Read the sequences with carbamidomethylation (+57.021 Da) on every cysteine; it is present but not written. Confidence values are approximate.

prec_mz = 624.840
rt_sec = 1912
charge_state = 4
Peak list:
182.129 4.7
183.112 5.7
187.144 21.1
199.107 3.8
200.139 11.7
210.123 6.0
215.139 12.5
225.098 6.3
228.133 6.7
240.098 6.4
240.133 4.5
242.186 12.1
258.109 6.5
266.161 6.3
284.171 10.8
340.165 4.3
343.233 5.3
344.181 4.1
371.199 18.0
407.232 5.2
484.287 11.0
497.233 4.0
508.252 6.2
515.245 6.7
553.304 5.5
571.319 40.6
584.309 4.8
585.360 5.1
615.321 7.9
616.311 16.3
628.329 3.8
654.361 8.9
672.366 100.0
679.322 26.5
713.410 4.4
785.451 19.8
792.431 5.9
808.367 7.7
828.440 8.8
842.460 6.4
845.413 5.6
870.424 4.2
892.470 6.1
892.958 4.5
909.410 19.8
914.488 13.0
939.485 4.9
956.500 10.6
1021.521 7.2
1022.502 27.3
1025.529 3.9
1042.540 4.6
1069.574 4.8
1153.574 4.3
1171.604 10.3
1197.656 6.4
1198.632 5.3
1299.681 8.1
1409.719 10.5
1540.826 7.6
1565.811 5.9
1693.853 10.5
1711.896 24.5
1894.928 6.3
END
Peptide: IKTLEQENLQKEQEITSLSHK
Posterior probability: 0.99
PTMs: none
Formula: C107H182N30O38
Theoretical neutral mass: 2495.3231 Da
Bond coverage: 17 of 20
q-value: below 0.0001
Protein: Tropomyosin (SMACR_07536, A0A8S9A0W7)
Protein positions: 29-49
Organism: Sordaria macrospora
Precursor neutral mass: 2495.331 Da
Interpreted peaks: y_2 at 284.171, y_3 at 371.199, y_4 at 484.287, y_5 at 571.319, y_6 at 672.366, y_7 at 785.451, y_8 at 914.488, y_9 at 1042.540, y_10 at 1171.604, y_11 at 1299.681, y_13 at 1540.826, y_15(2+) at 892.470, b_2 at 242.186, b_3 at 343.233, b_5 at 585.360, b_6 at 713.410, b_7 at 842.460, b_8 at 956.500, b_9 at 1069.574, b_10 at 1197.656, b_14 at 1711.896, y_2-H2O at 266.161, y_5-H2O at 553.304, y_6-H2O at 654.361, y_9-NH3 at 1025.529, y_10-H2O at 1153.574, y_12-H2O at 1409.719, y_16-NH3 at 1894.928, b_8-NH3 at 939.485, b_13-NH3 at 1565.811, b_14-H2O at 1693.853, int TL-CO at 187.144, int NL-CO at 200.139, int TL at 215.139, int SH at 225.098, int NL at 228.133, int EQ-H2O at 240.098, int EQ at 258.109, int TLE at 344.181, int KEQE at 515.245

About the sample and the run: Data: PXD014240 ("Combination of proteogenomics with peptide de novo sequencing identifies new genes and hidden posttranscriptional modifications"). The sample under study is from Sordaria macrospora. Conditions of this sample: strain: R19027 (wild type); genotype: wild type; genome: PRJNA391581; material: mycelium; time: 7 days; medium: BMM liquid medium; method: trypsin digestion, pH 8. The proteins had been digested by trypsin.